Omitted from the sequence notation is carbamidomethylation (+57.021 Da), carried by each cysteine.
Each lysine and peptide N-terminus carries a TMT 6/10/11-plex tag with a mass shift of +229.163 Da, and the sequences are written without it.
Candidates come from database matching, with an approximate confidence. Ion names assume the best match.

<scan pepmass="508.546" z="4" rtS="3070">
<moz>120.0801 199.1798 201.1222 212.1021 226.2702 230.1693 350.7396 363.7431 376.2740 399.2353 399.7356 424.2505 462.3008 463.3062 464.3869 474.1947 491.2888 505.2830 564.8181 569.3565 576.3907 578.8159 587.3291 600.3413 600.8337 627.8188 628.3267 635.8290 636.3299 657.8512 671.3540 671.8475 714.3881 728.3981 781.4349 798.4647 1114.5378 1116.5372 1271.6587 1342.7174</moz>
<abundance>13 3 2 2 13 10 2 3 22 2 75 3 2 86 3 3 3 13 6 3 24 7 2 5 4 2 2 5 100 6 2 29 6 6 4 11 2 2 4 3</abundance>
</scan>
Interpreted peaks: {"376.2740": "y1+", "463.3062": "y2+", "576.3907": "y3+", "798.4647": "b5+", "399.7356": "b5++", "505.2830": "b7++", "578.8159": "b8++", "1271.6587": "b9+", "636.3299": "b9++", "671.8475": "b10++", "714.3881": "y11-H2O++", "569.3565": "b3-NH3+", "781.4349": "b5-NH3+", "627.8188": "b9-NH3++", "201.1222": "internal IS", "212.1021": "internal PN", "474.1947": "internal DPNF", "120.0801": "immonium F", "230.1693": "tag ion"}
Peptide candidates:
1. SLRPDPNFDALISK	0.99
Mods: only the fixed ones | Monoisotopic mass: 2030.1566 Da | Share of listed intensity explained: 84% | Order taken from the database: S1-D5, P6-N7

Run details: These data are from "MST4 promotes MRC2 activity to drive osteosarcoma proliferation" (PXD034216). Source species: Homo sapiens. Recorded for this sample: strain: SaOS-2; material: osteosarcoma cells; tmt mix: MST4 overexpression and empty vector control, three replicates each. The protease used was trypsin. The instrument in this experiment was Orbitrap Fusion; ions were fragmented by HCD.